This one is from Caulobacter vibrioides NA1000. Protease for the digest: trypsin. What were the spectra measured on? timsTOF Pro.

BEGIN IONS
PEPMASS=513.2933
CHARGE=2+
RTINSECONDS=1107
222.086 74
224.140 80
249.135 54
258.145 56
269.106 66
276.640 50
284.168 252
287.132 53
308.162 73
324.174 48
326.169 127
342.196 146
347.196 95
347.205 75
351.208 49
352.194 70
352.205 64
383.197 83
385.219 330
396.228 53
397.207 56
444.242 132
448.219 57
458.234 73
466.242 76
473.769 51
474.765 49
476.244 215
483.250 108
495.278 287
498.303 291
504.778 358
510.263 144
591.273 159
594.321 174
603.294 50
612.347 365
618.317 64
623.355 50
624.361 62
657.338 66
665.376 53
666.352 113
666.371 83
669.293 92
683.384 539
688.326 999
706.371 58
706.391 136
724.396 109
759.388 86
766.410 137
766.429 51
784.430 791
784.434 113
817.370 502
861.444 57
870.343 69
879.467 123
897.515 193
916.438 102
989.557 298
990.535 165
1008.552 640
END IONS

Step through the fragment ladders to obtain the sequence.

Taking the precursor at m/z 513.2933 with its charge of 2+, we get a neutral mass of 1024.572 Da.

In the y series, reading runs from the C-terminus and begins at water plus a proton (19.018):
y2 284.168: +265.150 = a gap, perhaps H + K
y3 385.219: +101.051 = T
y4 498.303: +113.084 = L/I
y5 612.347: +114.044 = N
y6 683.384: +71.037 = A
y7 784.430: +101.046 = T
y8 897.515: +113.085 = L/I
From: last y ion; to: whole peptide (MH+); difference: 128.06 = Q

Reading, N- to C-terminus: QLTANLT{265.150} (unresolved stretches are given as masses). L is written for L/I.

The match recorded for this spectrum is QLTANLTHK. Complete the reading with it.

265.150 = HK (calculated 265.154)
Total: 1024.567 Da calculated, 1024.572 Da from the precursor.

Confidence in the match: secure, 99%
Peak identities: [(784.430, "y7"), (683.384, "y6"), (612.347, "y5"), (504.778, "parent-17^2"), (385.219, "y3"), (498.303, "y4"), (284.168, "y2"), (897.515, "y8"), (342.196, "y6^2"), (510.263, "b5-18"), (326.169, "b3-17"), (879.467, "b8"), (666.352, "y6-17"), (724.396, "b7-18"), (224.140, "b2-18"), (466.242, "int NLTH"), (397.207, "b4-17"), (665.376, "y6-18"), (287.132, "int TAN"), (396.228, "b4-18"), (623.355, "b6-18")]